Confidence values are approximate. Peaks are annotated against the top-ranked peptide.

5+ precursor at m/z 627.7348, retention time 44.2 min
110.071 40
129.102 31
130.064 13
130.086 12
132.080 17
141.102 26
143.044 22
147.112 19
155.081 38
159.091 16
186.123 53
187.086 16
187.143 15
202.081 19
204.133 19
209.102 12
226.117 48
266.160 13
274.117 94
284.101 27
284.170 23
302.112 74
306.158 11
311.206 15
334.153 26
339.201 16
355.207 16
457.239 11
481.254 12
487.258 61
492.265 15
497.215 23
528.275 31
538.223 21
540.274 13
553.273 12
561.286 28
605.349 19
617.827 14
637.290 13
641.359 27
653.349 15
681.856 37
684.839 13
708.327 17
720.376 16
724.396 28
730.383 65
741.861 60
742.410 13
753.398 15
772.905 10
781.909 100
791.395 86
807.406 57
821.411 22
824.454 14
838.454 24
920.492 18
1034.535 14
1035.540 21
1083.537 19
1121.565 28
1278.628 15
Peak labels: 147.112 (y1+); 284.170 (y2+); 355.207 (y3+); 492.265 (y4+); 605.349 (y5+); 720.376 (y6+); 807.406 (y7+); 920.492 (y8+); 1034.535 (y9+); 1121.565 (y10+); 561.286 (y10++); 617.827 (y11++); 653.349 (y12++); 681.856 (y13++); 730.383 (y14++); 487.258 (y14+++); 186.123 (b1+); 457.239 (b4+); 528.275 (b5+); 641.359 (b6+); 742.410 (b7+); 724.396 (b14++); 781.909 (b15++); 838.454 (b16++); 129.102 (y1-H2O+); 130.086 (y1-NH3+); 266.160 (y2-H2O+); 772.905 (b15-H2O++); 155.081 (int(PG)); 202.081 (int(SN)); 209.102 (int(HA)); 226.117 (int(PGA)); 339.201 (int(LPGA)); 540.274 (int(PGALSN)); 110.071 (immonium H)
Ranked matches:
1) [Carbamidomethyl]-KVGDALTLAVGHLDDLPGALSNLSDLHAHK | leaning
2) K[Carbamidomethyl]VGDALTLAVGHLDDLPGALSNLSDLHAHK | doubtful
The site of the modification is ambiguous.
Precursor neutral mass: 3133.638 Da

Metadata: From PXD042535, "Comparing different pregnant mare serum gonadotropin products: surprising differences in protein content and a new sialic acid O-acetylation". The biological material was derived from Equus caballus. The study compares the protein composition and the site-specific N-glycosylation of four commercial pregnant mare serum gonadotropin (equine chorionic gonadotropin) products by proteomics. Each product is one run, analysed for protein identification and glycopeptides. Sample details: material: pregnant mare serum gonadotropin product; product: company A. Peptides were produced with trypsin as the protease. Mass spectrometer: Q Exactive.